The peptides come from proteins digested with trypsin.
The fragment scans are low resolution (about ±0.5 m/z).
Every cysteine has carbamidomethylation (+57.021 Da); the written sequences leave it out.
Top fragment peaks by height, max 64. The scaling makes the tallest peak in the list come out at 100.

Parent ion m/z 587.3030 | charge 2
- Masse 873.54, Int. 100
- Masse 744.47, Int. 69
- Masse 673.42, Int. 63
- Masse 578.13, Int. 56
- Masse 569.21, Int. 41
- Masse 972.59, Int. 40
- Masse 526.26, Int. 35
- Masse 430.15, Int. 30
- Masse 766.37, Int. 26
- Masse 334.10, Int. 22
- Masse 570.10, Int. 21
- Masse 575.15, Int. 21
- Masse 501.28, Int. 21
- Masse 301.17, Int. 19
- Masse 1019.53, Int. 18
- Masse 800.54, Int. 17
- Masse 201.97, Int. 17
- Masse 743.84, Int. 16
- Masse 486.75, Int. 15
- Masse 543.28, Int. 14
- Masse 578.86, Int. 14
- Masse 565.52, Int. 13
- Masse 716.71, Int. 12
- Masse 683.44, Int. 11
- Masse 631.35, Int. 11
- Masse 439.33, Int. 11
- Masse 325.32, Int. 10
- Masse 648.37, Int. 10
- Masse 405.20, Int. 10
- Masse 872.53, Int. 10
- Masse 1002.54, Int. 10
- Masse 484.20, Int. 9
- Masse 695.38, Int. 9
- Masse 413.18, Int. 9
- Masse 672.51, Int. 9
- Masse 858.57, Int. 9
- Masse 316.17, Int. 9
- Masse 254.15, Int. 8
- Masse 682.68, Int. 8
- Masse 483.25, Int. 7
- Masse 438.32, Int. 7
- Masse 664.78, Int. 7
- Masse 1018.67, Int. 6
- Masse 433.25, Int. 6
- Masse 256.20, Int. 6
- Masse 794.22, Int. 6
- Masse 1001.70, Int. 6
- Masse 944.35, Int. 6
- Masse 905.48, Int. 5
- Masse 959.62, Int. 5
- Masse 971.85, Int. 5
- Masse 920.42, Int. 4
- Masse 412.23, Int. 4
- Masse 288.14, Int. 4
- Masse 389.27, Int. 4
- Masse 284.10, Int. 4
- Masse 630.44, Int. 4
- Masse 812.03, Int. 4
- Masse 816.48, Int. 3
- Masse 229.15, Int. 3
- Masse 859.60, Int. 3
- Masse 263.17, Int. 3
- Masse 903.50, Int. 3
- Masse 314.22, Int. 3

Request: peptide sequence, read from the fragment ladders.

Neutral mass 1172.591 Da (precursor m/z 587.3030, 2+).

Start at 19.018 (water plus a proton) and follow the y series from the C-terminus:
y ion 254.15: +235.13 = residues left unassigned
y ion 325.32: +71.17 = A
y ion 439.33: +114.01 = N
y ion 526.26: +86.93 = S
y ion 673.42: +147.16 = F
y ion 744.47: +71.05 = A
y ion 873.54: +129.07 = E
y ion 972.59: +99.05 = V
Last y -> MH+ (whole peptide): 201.01 = a mass that would fit N + S

b ions, from the N-terminus, starting at a proton (1.007):
b ion 301.17: +300.16 = a mass that would fit H + Y, or N + W
b ion 430.15: +128.98 = E
b ion 501.28: +71.13 = A
b ion 648.37: +147.09 = F
b ion 920.42: +272.05 = residues left unassigned
b ion 1019.53: +99.11 = V
From the last b ion up to MH+ less water: 136.06 = residues left unassigned

These steps get as far as [201.01]VEAFSNAV[136.06], leaving the gaps open.

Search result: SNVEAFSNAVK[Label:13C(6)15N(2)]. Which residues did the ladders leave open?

201.01: SN, 201.075 by calculation
136.06: K[Label:13C(6)15N(2)], 136.109 by calculation
Whole peptide: calculated 1172.592 Da, measured 1172.591.

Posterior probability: 0.99
Ions assigned: y(2) = 254.15 | b(3)-NH3 = 284.10 | b(3) = 301.17 | y(3) = 325.32 | b(4)-H2O = 412.23 | b(4)-NH3 = 413.18 | b(4) = 430.15 | y(4) = 439.33 | b(5)-H2O = 483.25 | b(5)-NH3 = 484.20 | y(9)^2 = 486.75 | b(5) = 501.28 | y(5) = 526.26 | precursor-H2O^2 = 578.13 | b(6)-H2O = 630.44 | b(6)-NH3 = 631.35 | b(6) = 648.37 | y(6) = 673.42 | y(7) = 744.47 | y(8) = 873.54 | b(9)-NH3 = 903.50 | b(9) = 920.42 | y(9) = 972.59 | b(10)-NH3 = 1002.54 | b(10) = 1019.53